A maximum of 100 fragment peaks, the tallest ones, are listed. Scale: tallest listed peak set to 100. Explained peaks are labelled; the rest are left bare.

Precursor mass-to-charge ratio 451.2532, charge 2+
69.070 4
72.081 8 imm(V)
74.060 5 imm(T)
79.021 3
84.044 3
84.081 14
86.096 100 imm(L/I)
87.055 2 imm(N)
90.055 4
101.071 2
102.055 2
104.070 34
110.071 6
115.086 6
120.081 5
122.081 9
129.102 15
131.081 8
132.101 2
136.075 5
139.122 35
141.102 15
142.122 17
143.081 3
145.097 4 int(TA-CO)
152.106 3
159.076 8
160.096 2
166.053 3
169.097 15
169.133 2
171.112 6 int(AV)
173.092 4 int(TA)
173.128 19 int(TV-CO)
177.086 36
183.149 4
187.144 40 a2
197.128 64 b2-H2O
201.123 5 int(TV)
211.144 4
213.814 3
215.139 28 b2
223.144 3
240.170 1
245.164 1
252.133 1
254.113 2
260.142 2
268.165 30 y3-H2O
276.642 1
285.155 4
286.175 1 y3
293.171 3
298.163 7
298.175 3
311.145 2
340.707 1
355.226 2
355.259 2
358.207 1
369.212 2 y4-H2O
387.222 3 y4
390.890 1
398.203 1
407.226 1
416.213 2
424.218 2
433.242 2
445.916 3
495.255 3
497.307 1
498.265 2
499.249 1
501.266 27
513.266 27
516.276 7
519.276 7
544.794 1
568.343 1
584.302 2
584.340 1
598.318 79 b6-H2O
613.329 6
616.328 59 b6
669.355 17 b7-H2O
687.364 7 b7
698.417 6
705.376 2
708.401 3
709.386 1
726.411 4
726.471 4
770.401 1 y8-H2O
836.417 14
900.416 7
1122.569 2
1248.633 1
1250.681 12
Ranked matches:
- LTVNSTAVP [low]
- LTTAQTLGP [very low]

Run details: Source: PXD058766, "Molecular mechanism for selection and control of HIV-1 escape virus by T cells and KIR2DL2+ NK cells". The study covers Homo sapiens and Human immunodeficiency virus 1. Conditions of this sample: strain: CD4.221-C*12:02; material: B lymphoblastoid cells; treatment: HIV-1 NL4-3 infection; genotype: virus wild type; time: 3 days post infection; extract: HLA class I peptides (W6/32 immunoprecipitation); fraction: even fraction pool. Enzyme field: none; sample not digested. Note that the instrument was Q Exactive HF.